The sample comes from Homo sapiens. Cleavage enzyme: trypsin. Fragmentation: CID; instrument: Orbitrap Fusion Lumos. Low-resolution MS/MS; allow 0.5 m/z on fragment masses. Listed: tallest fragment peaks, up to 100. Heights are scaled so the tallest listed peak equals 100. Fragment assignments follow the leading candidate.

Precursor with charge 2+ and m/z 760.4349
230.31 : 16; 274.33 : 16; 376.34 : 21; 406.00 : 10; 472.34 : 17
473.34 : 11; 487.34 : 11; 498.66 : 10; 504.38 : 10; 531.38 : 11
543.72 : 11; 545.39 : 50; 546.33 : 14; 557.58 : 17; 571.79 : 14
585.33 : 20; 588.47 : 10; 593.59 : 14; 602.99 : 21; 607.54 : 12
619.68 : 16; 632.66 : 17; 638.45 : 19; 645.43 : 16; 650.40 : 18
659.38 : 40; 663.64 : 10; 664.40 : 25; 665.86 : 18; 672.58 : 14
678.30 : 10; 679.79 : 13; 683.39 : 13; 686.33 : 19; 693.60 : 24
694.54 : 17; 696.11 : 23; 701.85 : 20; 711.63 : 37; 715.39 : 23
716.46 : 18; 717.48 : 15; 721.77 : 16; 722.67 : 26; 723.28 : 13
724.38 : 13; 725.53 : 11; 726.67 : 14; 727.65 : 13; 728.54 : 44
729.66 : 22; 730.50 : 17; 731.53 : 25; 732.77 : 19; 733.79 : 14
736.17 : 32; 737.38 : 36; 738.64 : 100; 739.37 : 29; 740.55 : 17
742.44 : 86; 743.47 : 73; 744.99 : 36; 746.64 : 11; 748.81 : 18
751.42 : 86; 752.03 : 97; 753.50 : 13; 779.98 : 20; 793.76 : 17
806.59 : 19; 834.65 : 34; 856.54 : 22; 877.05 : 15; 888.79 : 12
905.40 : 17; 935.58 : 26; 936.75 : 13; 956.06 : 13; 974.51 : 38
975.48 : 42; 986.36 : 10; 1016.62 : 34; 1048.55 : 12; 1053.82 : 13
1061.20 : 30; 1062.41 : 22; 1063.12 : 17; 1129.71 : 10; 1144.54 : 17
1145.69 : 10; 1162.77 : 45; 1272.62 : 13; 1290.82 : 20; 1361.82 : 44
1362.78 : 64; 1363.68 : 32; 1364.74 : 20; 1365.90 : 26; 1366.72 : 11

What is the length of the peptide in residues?
9 amino acid residues.

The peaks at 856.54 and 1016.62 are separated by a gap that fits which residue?
Subtraction gives 160.08, which matches the residue mass of cysteine (C) with carbamidomethylation (160.03).

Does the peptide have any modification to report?
Affirmative: a TMT 6/10/11-plex tag on the N-terminus, carbamidomethylation on C7 and a TMT 6/10/11-plex tag on K9.

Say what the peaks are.
376.34 [y1], 472.34 [b2], 487.34 [y2-NH3], 504.38 [y2], 585.33 [b3], 664.40 [y3], 751.42 [precursor-H2O^2], 834.65 [y5], 856.54 [b6], 935.58 [y6], 936.75 [y6 isotope], 1016.62 [b7], 1048.55 [y7], 1162.77 [y8]

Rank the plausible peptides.
[TMT6plex]-QNLTGLC[Carbamidomethyl]QK[TMT6plex]
Chance of being right: 99%